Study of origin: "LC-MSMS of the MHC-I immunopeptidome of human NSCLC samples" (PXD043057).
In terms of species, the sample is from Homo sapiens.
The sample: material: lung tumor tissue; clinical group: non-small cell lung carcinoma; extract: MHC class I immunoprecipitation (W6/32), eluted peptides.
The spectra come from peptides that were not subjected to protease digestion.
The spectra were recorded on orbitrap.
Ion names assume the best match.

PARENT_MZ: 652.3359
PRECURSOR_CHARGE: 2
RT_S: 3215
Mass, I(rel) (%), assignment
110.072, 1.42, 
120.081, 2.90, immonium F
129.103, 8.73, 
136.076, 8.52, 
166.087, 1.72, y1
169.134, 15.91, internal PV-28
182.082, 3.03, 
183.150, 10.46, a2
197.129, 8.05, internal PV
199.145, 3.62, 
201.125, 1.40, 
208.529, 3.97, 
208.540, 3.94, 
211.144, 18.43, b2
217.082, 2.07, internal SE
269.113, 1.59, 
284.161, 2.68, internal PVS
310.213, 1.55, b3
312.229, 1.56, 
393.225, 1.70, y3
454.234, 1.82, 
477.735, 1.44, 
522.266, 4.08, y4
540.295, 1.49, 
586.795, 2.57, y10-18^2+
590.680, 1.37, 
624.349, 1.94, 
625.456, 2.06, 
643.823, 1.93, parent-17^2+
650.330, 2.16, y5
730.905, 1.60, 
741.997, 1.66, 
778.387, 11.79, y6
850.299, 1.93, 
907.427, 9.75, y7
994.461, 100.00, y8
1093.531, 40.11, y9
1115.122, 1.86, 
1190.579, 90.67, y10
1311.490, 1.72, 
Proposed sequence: LPVSEQQERAF (confidence 99%)
Modified residues: none
Molecular formula: C57H90N16O19
Monoisotopic mass: 1302.6568 Da
Error: +0.3 ppm
Bond coverage: 9 of 10
From protein: 26S proteasome non-ATPase regulatory subunit 13 (PSMD13, Q9UNM6)
Residues the ladder does not order: R9-A10